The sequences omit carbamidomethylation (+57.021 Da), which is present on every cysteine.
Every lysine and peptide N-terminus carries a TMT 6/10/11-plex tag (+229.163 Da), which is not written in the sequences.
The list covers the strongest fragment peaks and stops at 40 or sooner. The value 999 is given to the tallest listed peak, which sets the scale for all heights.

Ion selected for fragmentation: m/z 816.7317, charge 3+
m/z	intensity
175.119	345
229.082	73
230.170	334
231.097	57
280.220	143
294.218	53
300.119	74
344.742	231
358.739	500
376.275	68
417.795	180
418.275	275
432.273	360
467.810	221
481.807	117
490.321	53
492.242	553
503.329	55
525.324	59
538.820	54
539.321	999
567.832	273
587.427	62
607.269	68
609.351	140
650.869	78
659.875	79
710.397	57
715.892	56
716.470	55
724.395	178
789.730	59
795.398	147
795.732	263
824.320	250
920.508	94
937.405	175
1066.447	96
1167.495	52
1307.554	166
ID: KEFVDGM(+15.99)TELGCDSTER (prob. 99%)
Elemental formula: C96[13C]8H168N24[15N]2O37S2 | Monoisotopic mass: 2447.1714 Da | Precursor error: +0.8 ppm | Bond coverage: 13 of 16 | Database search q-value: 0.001 | Source protein: DCN1-like protein 2 (Dcun1d2, Q8BZJ7) | Order taken from the database: G11-C12, S14-E16
Interpreted peaks:
- 175.119: y(1)
- 230.170: intact tag
- 231.097: internal-TE
- 294.218: b(1)^2
- 358.739: b(2)^2
- 432.273: b(3)^2
- 481.807: b(4)^2
- 492.242: y(4)
- 539.321: b(5)^2
- 567.832: b(6)^2
- 587.427: b(1)
- 607.269: y(5)
- 716.470: b(2)
- 795.398: precursor-CH4SO^3
- 795.732: precursor-CH4SO^3 isotope
- 824.320: y(7)
- 937.405: y(8)
- 1066.447: y(9)
- 1167.495: y(10)
- 1307.554: y(12)-CH4SO

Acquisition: Organism of origin: Mus musculus. Recorded for this sample: strain: C57BL/6 background; material: tibialis anterior muscle; health: mixed: healthy and Duchenne muscular dystrophy models; time: 16 weeks of age; multiplexed genotypes: wild type, mdx, mdx52 (3 mice each); fraction: IEF fraction 26. Cleaved with trypsin. Precursors were fragmented using HCD; instrument: Q Exactive.